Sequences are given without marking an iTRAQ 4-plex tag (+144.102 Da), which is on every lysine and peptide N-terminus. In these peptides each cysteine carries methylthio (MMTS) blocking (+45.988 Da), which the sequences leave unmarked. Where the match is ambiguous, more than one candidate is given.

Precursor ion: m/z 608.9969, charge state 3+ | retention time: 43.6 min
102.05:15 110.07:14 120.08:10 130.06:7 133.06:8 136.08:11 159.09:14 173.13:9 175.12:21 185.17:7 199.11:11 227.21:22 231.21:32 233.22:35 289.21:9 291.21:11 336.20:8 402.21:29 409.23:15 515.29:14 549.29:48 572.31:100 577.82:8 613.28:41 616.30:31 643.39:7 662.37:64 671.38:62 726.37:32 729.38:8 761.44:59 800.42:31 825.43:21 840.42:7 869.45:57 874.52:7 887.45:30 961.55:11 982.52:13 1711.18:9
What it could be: {"AADLGVESIVIGM[+15.9949]PHR": "confident, 99%"}
Modified residues: oxidation on M13
Calculated mass: 1823.9686 Da
Error: +0.2 ppm
Intensity explained: 73%
Peaks accounted for: 175.12 (y1), 409.23 (y3), 613.28 (y5), 726.37 (y6), 825.43 (y7), 402.21 (b3), 515.29 (b4), 572.31 (b5), 671.38 (b6), 800.42 (b7), 887.45 (b8), 549.29 (y5-CH4SO), 662.37 (y6-CH4SO), 761.44 (y7-CH4SO), 874.52 (y8-CH4SO), 961.55 (y9-CH4SO), 869.45 (b8-H2O), 982.52 (b9-H2O), 643.39 (a6), 102.05 (imm. E), 110.07 (imm. H)

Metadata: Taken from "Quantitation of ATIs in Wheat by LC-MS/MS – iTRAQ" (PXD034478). The study covers Triticum aestivum and Triticum turgidum subsp. durum. Experimental condition: material: wholemeal flour (grain); extract: total extractable protein (50% 1-propanol, Tris-HCl, DTT), tryptic peptides; itraq mix: control cultivar (114, 116) and ATI-silenced line (115, 117). Digested with trypsin. Acquired on Q Exactive HF.